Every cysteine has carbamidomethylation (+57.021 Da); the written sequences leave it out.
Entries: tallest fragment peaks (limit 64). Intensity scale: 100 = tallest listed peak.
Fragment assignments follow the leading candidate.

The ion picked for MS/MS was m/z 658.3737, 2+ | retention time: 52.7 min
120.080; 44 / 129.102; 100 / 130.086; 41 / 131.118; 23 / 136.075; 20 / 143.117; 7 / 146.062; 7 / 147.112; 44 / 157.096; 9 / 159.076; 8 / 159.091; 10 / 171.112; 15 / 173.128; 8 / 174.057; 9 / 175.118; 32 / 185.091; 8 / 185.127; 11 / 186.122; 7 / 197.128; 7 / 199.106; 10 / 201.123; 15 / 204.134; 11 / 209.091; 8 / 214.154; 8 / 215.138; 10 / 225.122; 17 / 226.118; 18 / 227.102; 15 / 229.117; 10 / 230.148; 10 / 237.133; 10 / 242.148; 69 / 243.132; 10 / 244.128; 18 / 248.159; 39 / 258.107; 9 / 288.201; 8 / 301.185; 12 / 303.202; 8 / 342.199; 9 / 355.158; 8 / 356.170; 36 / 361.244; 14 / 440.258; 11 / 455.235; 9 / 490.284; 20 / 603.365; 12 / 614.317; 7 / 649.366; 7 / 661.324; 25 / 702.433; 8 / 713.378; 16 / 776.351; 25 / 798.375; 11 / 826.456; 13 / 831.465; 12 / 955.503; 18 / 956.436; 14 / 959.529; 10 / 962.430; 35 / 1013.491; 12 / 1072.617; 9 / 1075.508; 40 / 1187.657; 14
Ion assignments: 147.112 is y1 | 248.159 is y2 | 361.244 is y3 | 490.284 is y4 | 603.365 is y5 | 702.433 is y6 | 831.465 is y7 | 959.529 is y8 | 1072.617 is y9 | 1187.657 is y10 | 244.128 is b2 | 614.317 is b5 | 713.378 is b6 | 826.456 is b7 | 955.503 is b8 | 129.102 is y1-18 | 130.086 is y1-17 | 230.148 is y2-18 | 226.118 is b2-18 | 227.102 is b2-17 | 649.366 is parent-18^2 | 342.199 is int(EVI)
Top hit: KDLQEVIELTK
Confidence in the match: firm
Modified residues: none | Formula: C58H102N14O20 | Calculated mass: 1314.7395 Da | Precursor mass error: -5.0 ppm | Explained intensity: 41% | Order not fixed by the main ion series: none
Another precursor seems to contribute: LQIWDTAGQER, charge 2, m/z 658.83; its peaks: 175.118 is y1 | 242.148 is b2 | 661.324 is y6 | 776.351 is y7 | 962.430 is y8 | 1013.491 is b9 | 1075.508 is y9

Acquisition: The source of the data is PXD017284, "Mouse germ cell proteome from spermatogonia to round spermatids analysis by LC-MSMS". The biological source of the sample is Mus musculus. Conditions of this sample: material: male germ cells; fraction: fraction 1. Digestion was done with trypsin. The instrument in this experiment was Q Exactive HF; ions were fragmented by HCD.